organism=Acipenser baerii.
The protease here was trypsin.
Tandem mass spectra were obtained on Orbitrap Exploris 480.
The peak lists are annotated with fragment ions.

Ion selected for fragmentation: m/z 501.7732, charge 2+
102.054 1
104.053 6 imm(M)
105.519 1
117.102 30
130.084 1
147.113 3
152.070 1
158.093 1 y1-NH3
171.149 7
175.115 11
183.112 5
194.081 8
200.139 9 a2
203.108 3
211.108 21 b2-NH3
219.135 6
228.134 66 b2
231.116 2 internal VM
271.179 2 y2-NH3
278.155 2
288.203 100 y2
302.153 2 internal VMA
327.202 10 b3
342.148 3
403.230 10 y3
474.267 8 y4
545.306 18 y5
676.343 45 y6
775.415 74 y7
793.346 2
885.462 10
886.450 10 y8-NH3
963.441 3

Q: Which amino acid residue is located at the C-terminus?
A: R, arginine.

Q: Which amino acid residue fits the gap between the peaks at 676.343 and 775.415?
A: Spacing 99.072 -> valine (V), residue mass 99.068.

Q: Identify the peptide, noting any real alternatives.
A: VQVMAAN(+0.98)LR, firm, 99%

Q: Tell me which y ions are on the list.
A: y2, y3, y4, y5, y6 and y7.

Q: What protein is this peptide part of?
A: Guanylate cyclase (EOD39_8564, A0A662YZ26, Acipenser ruthenus), residues 2377 to 2385 (other genes whose proteins hold it: 1).

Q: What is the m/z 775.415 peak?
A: m/z: 775.415 | Ion: y7 | Description: the last 7 residues (VMAANLR), charge 1+